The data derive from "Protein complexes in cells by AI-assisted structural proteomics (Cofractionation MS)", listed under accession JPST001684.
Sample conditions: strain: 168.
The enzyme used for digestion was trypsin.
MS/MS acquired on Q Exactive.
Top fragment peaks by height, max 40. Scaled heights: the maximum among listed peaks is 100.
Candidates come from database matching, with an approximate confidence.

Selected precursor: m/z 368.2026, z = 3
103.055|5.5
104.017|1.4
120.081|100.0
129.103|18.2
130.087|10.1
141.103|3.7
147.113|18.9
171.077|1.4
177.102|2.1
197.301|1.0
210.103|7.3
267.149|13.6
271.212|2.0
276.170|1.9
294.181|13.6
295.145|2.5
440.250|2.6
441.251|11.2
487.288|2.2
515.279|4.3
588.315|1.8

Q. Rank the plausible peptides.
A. KIDTGFFFK (0.99)

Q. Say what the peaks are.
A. 120.081 Imm-F; 129.103 y1-H2O; 130.087 y1-NH3; 147.113 y1; 267.149 int FF-CO; 276.170 y2-H2O; 294.181 y2; 295.145 int FF; 440.250 b4-H2O; 441.251 y3; 487.288 a5; 515.279 b5; 588.315 y4

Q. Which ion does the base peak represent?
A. m/z 120.081 is Imm-F: the immonium ion of phenylalanine.